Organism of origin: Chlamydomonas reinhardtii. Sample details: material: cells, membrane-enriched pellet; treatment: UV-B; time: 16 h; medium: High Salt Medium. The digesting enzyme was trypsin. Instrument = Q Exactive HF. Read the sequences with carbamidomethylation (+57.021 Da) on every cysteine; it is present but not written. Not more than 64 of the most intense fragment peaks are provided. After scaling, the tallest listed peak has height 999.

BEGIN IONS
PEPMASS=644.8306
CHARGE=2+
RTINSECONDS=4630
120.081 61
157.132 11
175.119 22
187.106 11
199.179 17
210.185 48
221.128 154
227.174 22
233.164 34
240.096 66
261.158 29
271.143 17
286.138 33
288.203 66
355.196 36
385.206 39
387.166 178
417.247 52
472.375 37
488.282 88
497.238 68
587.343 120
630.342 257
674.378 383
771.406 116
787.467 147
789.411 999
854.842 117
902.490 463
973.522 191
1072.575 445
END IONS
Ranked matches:
1. [Gln->pyro-Glu]-QQFLDSVAELR, near certain
Elemental formula: C57H89N15O19 | Calculated monoisotopic mass: 1287.6459 Da | Error: +0.6 ppm | From protein: Uncharacterized protein (CHLRE_06g278264v5, A0A2K3DPD0) | Residues: 113-123 | Protein's organism: Chlamydomonas reinhardtii
Fragment matches: 175.12 [y1+] | 288.20 [y2+] | 417.25 [y3+] | 488.28 [y4+] | 587.34 [y5+] | 674.38 [y6+] | 789.41 [y7+] | 902.49 [y8+] | 240.10 [b2+] | 387.17 [b3+] | 771.41 [y7-H2O+] | 187.11 [internal SV] | 233.16 [internal FL-CO] | 261.16 [internal FL] | 120.08 [Imm-F]